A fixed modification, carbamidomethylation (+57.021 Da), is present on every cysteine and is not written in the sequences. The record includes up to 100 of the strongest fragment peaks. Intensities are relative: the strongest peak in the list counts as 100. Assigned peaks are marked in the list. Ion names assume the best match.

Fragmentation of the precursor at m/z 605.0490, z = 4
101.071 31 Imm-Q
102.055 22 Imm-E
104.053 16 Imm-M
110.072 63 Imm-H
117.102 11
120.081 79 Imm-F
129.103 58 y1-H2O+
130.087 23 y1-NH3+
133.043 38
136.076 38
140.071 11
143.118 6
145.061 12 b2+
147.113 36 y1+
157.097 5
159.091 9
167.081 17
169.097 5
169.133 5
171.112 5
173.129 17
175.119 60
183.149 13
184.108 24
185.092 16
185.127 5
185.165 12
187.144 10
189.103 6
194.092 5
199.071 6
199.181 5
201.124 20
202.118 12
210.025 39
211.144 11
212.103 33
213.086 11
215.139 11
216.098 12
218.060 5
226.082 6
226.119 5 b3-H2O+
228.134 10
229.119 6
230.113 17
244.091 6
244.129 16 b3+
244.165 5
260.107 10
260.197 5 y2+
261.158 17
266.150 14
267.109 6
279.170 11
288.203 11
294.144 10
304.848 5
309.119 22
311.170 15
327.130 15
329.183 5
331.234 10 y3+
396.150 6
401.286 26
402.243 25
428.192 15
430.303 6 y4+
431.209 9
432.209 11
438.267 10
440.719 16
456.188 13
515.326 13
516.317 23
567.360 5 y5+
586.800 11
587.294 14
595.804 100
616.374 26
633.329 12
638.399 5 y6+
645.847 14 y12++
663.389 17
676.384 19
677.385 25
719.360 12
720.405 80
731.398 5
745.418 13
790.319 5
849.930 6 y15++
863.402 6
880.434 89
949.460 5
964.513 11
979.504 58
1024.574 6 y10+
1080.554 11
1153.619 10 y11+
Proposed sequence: SGVQMNTNFFHESGLEAHVALK selected as M+1, 90%
Explained intensity: 24%
Cleavages seen: 12 of 21
Source protein: Apolipoprotein B-100 (APOB, P04114)
Location: 897-918
Species: Homo sapiens
Stretches of unproven order: S1-G2, Q4-T7, N8-F10, S13-E16

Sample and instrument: The sample comes from Homo sapiens. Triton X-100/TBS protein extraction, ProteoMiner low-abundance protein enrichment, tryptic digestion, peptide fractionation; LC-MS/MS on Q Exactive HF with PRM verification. Experimental condition: material: liver tissue; method: LC-MS/MS, Q Exactive HF. Proteins were digested with trypsin. The method of fragmentation was HCD.